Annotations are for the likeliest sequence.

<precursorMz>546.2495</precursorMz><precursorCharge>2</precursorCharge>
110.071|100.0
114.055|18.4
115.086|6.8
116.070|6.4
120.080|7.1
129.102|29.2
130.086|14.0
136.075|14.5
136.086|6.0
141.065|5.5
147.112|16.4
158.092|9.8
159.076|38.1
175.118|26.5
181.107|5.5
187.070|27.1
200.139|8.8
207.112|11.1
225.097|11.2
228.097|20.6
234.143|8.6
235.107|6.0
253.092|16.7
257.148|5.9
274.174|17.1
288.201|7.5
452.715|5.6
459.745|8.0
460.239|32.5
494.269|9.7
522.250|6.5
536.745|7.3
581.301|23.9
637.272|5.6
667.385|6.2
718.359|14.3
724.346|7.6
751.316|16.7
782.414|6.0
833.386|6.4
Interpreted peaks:
147.112,y1
234.143,y2
522.250,y5
637.272,y6
751.316,y7
114.055,b1
228.097,b2
129.102,y1-H2O
130.086,y1-NH3
Peptide: [Acetyl]-ANLNDSSNSK
Assignment confidence: firm, 99%
Alternatives: n/a
Chemical formula: C42H70N14O20 | Theoretical neutral mass: 1090.4891 Da | Mass error: -4.2 ppm | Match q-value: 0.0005 | Species: Brugia malayi | Order not shown by the fragments: S6-N8

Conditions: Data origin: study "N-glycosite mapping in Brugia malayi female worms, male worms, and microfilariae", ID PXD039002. Species sampled: Brugia malayi. The sample: material: microfilariae; time: microfilariae; treatment: PNGase F deglycosylation in 18O water; extract: total tryptic peptides (no enrichment). Protease used: trypsin. Spectra were acquired by HCD fragmentation; the instrument was Q Exactive.